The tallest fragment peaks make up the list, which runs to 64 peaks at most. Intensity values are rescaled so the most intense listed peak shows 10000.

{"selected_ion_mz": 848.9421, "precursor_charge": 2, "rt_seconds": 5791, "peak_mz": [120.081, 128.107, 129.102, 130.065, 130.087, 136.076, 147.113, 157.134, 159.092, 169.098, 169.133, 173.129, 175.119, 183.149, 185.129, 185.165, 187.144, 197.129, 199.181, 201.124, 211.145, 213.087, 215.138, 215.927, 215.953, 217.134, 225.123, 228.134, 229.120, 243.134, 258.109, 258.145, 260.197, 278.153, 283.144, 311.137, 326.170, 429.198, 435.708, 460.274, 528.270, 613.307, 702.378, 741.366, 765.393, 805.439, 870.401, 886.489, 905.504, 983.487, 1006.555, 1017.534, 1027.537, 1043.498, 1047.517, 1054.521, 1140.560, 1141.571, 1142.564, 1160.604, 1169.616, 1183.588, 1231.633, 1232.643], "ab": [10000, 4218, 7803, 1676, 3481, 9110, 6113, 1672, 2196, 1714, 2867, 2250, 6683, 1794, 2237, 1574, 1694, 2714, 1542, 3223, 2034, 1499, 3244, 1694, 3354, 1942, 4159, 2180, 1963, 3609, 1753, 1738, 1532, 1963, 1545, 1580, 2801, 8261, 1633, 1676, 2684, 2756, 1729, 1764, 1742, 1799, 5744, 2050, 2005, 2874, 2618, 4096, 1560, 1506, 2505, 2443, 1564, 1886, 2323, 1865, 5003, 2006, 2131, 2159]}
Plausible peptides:
- (+42.01)-LSADVYTFNALIEAK, probability 0.90
Modified residues: acetylation on the N-terminus; Molecular formula: C78H121N17O25; Calculated mass: 1695.8720 Da; Error: -1.4 ppm; Explained intensity: 42%; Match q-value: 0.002; Protein match: Small ribosomal subunit protein mS39 (Ptcd3, Q14C51); Organism: Mus musculus; Observed mass: 1695.870 Da; Order not shown by the fragments: L1-S2, A3-D4, F8-L11, I12-A14
Fragment annotation: {"147.113": "y1", "460.274": "y4", "905.504": "y8", "1006.555": "y9", "1169.616": "y10", "243.134": "b2", "429.198": "b4", "528.270": "b5", "129.102": "y1-H2O", "130.087": "y1-NH3", "201.124": "y2-NH3", "225.123": "b2-H2O", "128.107": "a1", "215.138": "a2", "120.081": "Imm-F", "136.076": "Imm-Y"}

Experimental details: The sample is from Mus musculus. The sample: strain: C57BL/6; material: jejunum enterocytes. Digested with trypsin. Spectra were acquired by HCD fragmentation.